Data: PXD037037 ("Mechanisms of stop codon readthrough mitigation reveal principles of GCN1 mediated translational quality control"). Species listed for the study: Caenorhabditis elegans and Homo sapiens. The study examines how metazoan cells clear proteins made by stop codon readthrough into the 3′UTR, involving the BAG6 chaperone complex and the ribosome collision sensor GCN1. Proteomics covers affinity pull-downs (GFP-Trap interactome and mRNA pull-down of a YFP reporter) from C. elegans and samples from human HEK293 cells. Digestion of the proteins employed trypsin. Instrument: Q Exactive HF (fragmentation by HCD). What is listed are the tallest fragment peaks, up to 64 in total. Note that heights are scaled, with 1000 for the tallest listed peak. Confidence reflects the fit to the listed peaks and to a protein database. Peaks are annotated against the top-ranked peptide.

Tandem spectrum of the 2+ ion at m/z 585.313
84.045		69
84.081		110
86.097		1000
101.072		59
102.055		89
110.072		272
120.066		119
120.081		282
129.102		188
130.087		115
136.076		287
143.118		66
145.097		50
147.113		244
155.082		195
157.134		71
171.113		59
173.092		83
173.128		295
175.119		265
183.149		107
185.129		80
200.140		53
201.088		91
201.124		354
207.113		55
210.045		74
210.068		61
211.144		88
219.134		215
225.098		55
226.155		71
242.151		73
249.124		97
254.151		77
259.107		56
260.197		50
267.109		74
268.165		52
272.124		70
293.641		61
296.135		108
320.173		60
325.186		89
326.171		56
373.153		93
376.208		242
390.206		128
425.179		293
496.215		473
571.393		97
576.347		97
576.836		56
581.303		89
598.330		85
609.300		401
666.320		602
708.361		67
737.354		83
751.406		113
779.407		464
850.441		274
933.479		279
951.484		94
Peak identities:
y1 +T 120.066
y2 +V 219.134
b3 +ASH 296.135
b4 +E 425.179
b5 +A 496.215
b6 +I 609.300
b7 +G 666.320
b8 +L 779.407
b8^2+ 390.206
b9 +A 850.441
b10 +T 951.484
y1-H2O 102.055
y2-H2O 201.124
b10-H2O 933.479
a6 581.303
a8 751.406
internal-IG-CO 143.118
internal-AT-CO 145.097
internal-AT-H2O 155.082
internal-AI-CO 157.134
internal-IG 171.113
internal-AT 173.092
internal-AI 185.129
internal-EA 201.088
internal-SH 225.098
internal-AIG 242.151
internal-HE 267.109
Imm-E-H2O 84.045
Imm-L/I 86.097
Imm-H 110.072
Call: ASHEAIGLATVT (99%)
PTMs: none
Formula: C50H84N14O18
Monoisotopic mass: 1168.6088 Da
Explained intensity: 62%
Measured neutral mass: 1168.611 Da
Termini: one end was not made by the enzyme